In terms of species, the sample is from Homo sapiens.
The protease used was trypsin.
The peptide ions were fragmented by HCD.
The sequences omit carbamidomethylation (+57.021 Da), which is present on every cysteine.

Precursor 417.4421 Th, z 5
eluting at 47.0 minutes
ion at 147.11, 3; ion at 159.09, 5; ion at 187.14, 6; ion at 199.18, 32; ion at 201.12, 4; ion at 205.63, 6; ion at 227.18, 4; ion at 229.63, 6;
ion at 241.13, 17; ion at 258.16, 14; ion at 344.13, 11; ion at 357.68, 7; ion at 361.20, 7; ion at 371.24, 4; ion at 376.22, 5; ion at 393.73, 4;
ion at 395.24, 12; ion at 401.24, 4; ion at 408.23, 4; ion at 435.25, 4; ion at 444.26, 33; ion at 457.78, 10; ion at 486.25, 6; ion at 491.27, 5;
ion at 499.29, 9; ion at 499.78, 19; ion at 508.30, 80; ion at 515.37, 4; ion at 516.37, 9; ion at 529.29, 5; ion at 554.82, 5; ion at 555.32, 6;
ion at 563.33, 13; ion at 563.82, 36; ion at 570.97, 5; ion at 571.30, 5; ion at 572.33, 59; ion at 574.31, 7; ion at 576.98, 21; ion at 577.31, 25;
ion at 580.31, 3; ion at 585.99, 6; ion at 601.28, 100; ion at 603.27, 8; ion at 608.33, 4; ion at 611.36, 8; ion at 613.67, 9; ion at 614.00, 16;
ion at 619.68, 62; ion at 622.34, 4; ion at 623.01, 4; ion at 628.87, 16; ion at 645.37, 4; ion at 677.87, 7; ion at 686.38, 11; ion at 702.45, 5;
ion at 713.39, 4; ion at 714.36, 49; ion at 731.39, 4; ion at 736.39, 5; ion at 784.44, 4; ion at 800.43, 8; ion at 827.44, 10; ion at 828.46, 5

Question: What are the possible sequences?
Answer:
  IITRPMDLQTLRENVRK [firm]

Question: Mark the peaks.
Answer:
147.11,y1
645.37,y5
401.24,y6++
457.78,y7++
508.30,y8++
572.33,y9++
628.87,y10++
686.38,y11++
800.43,y13++
585.99,y14+++
619.68,y15+++
227.18,b2
827.44,b7
784.44,b13++
563.33,y9-H2O++
563.82,y9-NH3++
677.87,y11-NH3++
199.18,a2
258.16,int TR
344.13,int PMD
371.24,int ITR
486.25,int TRPM

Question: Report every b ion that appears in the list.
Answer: b2, b7 and b13.